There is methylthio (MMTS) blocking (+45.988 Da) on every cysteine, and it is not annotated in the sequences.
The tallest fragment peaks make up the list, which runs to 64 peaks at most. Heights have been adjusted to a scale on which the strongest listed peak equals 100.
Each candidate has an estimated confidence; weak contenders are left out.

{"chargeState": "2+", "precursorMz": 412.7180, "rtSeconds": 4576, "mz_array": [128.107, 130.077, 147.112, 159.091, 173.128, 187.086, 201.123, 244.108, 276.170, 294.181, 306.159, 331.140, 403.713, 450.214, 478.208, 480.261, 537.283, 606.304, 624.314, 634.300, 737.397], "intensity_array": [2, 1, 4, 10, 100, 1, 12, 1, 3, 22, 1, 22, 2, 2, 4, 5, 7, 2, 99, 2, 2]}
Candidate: SISGWFK, 0.50 / SLSGWFK, 0.50
Measured neutral mass: 823.421 Da
Interpreted peaks (first sequence): 147.112 (y1), 159.091 (Imm-W), 173.128 (a2), 201.123 (b2), 244.108 (int. GW), 276.170 (y2-H2O), 294.181 (y2), 331.140 (int. SGW), 403.713 (precursor-H2O(2+)), 478.208 (int. SGWF), 480.261 (y3), 537.283 (y4), 606.304 (y5-H2O), 624.314 (y5), 737.397 (y6)

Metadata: Cleavage enzyme: trypsin. Data were collected on LTQ Orbitrap Elite.